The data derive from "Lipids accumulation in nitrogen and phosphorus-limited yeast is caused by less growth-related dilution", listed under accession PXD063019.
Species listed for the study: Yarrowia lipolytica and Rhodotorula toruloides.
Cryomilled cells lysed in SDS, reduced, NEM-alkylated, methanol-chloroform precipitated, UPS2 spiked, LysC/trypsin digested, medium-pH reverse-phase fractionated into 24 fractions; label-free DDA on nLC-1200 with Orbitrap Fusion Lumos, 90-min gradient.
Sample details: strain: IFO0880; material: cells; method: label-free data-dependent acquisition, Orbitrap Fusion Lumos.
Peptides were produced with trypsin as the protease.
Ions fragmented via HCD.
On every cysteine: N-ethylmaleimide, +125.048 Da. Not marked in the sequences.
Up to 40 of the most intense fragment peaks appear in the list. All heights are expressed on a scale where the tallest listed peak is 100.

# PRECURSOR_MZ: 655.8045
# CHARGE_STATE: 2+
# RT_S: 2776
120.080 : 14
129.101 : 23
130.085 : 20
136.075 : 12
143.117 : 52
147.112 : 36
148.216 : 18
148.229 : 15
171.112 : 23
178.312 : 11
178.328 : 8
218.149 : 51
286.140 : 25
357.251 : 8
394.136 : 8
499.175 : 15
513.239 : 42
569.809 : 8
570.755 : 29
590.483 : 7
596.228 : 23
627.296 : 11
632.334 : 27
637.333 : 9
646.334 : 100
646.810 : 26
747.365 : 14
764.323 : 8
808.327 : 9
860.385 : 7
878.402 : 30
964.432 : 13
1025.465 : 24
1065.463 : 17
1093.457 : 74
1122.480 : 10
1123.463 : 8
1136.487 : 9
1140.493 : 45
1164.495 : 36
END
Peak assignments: y1 +K = 147.11 | y2 +A = 218.15 | y5 +REE = 632.33 | y6 +D = 747.37 | y7 +M = 878.40 | y8 +F = 1025.47 | y8++ = 513.24 | y9 +D = 1140.49 | y9++ = 570.76 | y10++ +L = 627.30 | b2 +GL = 171.11 | b3 +D = 286.14 | b8 = 964.43 | b9 +E = 1093.46 | b10 +A = 1164.50 | y1-H2O = 129.10 | y1-NH3 = 130.09 | y7-H2O = 860.39 | y9-H2O = 1122.48 | y9-NH3 = 1123.46 | a2 = 143.12 | a9 = 1065.46 | imm F = 120.08
ID: GLDFMDREEAK
Reliability: 99%
Mods: none
Chemical formula: C55H87N15O20S
Theoretical neutral mass: 1309.5973 Da
Cleavages seen: 9 of 10
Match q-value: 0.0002
Residues whose order the peaks leave open: R7-E8